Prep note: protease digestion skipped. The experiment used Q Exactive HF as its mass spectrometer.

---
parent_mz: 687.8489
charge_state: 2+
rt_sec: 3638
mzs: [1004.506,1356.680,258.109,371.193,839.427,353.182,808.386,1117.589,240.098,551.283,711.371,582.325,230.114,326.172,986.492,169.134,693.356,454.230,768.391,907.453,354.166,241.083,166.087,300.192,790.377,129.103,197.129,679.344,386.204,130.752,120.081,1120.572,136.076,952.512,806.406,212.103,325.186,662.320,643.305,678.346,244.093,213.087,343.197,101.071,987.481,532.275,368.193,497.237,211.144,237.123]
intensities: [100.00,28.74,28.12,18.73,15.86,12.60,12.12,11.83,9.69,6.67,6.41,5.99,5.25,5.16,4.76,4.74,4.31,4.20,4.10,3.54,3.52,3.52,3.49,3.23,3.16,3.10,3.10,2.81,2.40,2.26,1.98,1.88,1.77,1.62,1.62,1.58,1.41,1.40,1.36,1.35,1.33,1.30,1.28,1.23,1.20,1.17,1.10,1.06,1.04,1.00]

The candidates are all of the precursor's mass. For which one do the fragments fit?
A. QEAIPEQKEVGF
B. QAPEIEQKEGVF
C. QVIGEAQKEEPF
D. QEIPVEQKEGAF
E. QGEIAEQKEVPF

Option D.

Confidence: 99%
Marked peaks: [(1004.506, "y(9)"), (258.109, "b(2)"), (371.193, "b(3)"), (353.182, "b(3)-H2O"), (808.386, "y(7)"), (1117.589, "y(10)"), (240.098, "b(2)-H2O"), (551.283, "y(5)"), (711.371, "internal PVEQKE"), (582.325, "internal PVEQK"), (230.114, "a(2)"), (326.172, "internal PVE"), (986.492, "y(9)-H2O"), (169.134, "internal PV-CO"), (454.230, "y(8) 2+"), (907.453, "y(8)"), (354.166, "b(3)-NH3"), (241.083, "b(2)-NH3"), (166.087, "y(1)"), (790.377, "y(7)-H2O"), (197.129, "internal PV"), (679.344, "y(6)"), (386.204, "internal EQK"), (120.081, "F immonium"), (1120.572, "b(10)-H2O"), (952.512, "b(8)"), (806.406, "b(7)-H2O"), (662.320, "y(6)-NH3"), (678.346, "b(6)-H2O"), (343.197, "a(3)"), (101.071, "a(1)"), (987.481, "y(9)-NH3"), (532.275, "b(9)-H2O 2+"), (368.193, "internal EQK-H2O"), (211.144, "internal IP"), (237.123, "y(2)")]